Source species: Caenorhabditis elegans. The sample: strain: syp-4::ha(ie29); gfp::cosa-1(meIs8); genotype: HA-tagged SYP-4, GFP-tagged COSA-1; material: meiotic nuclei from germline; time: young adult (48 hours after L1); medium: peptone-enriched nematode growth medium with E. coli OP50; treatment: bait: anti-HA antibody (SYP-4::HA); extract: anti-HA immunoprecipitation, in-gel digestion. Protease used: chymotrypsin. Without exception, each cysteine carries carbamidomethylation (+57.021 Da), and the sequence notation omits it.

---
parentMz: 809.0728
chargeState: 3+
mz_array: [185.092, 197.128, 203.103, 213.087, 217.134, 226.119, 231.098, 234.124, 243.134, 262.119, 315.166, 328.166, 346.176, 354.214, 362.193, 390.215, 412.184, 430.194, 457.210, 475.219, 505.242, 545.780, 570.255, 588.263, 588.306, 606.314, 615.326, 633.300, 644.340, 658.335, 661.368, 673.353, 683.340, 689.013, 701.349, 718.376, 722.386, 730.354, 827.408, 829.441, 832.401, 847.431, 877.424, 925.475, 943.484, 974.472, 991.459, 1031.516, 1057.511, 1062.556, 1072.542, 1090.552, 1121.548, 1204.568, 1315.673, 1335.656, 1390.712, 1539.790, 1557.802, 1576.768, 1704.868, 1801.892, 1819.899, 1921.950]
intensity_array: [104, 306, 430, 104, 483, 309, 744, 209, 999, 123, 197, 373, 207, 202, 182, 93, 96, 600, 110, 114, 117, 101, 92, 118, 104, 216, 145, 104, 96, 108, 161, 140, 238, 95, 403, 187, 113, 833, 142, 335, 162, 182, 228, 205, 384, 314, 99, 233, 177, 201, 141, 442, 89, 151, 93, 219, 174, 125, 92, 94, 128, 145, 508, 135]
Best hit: KDAN(deam)GTIKNFPGAKNFDPFTEL (almost certain, 98%)
Theoretical neutral mass: 2424.1961 Da
Precursor error: +0.2 ppm
Intensity explained: 69%
Backbone bonds with an ion: 13 of 21
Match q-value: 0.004
Protein match: Glutamate dehydrogenase (gdh-1, Q23621)
Protein positions: 330-351
Protein's organism: Caenorhabditis elegans
Precursor neutral mass: 2424.197 Da
Order not fixed by the main ion series: K1-A3, G5-T6, P11-A13, P18-F19, T20-L22
Explained peaks: 185.092 -> internal-DP-CO; 203.103 -> internal-TE-CO; 213.087 -> internal-DP; 226.119 -> b2-H2O+; 231.098 -> internal-TE; 234.124 -> internal-NF-CO; 243.134 -> y2-H2O+; 262.119 -> internal-NF; 315.166 -> b3+; 328.166 -> internal-PFT-H2O; 346.176 -> internal-PFT; 354.214 -> internal-PGAK; 362.193 -> y3+; 390.215 -> internal-KNF; 412.184 -> b4-H2O+; 430.194 -> b4+; 475.219 -> internal-PFTE; 505.242 -> internal-KNFD; 545.780 -> b10++; 570.255 -> b6-H2O+; 588.263 -> b6+; 588.306 -> y5-H2O+; 606.314 -> y5+; 615.326 -> internal-PGAKNF; 658.335 -> b13++; 673.353 -> a7+; 683.340 -> b7-H2O+; 701.349 -> b7+; 722.386 -> b14++; 829.441 -> b8+; 925.475 -> b9-H2O+; 943.484 -> b9+; 1062.556 -> a10+; 1072.542 -> b10-H2O+; 1090.552 -> b10+; 1315.673 -> b13+; 1335.656 -> y12+; 1539.790 -> b15-H2O+; 1557.802 -> b15+; 1704.868 -> b16+; 1801.892 -> b17-H2O+; 1819.899 -> b17+